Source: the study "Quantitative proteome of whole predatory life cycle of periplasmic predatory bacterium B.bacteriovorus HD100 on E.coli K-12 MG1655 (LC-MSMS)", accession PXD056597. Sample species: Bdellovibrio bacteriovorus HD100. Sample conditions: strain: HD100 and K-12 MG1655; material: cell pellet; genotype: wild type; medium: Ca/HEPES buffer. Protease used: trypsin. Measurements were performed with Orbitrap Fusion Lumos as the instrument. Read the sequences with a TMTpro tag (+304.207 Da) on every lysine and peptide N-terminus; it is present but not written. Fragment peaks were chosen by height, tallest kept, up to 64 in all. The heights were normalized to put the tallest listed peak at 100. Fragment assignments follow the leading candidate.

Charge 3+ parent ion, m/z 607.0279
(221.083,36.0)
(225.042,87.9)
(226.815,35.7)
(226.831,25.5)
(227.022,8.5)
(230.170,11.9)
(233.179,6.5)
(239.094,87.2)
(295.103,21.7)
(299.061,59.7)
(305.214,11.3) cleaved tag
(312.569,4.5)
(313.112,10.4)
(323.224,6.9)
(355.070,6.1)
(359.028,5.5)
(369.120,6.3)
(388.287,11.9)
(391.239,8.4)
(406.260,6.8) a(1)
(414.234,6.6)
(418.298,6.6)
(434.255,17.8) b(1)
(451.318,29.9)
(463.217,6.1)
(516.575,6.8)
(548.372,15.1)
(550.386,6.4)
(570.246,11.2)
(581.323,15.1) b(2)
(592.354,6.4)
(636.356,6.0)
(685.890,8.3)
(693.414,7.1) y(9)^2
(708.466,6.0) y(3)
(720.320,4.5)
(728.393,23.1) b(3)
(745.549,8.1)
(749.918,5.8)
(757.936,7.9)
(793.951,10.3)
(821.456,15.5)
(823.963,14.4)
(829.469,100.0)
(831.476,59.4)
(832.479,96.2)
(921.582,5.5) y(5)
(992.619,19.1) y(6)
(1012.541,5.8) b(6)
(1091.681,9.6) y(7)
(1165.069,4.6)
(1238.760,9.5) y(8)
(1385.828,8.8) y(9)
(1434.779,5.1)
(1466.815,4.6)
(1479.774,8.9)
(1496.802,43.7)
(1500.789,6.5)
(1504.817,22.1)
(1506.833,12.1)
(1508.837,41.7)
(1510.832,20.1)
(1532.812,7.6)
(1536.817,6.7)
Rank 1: EFFVANVTKR
Confidence: high, 90%
Chemical formula: C72[13C]14H137N17[15N]4O21 | Calculated monoisotopic mass: 1818.0649 Da | Precursor error: -1.7 ppm | Intensity explained: 12% | Backbone bonds with an ion: 7 of 9 | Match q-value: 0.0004 | Organism: Bdellovibrio bacteriovorus | Precursor neutral mass: 1818.062 Da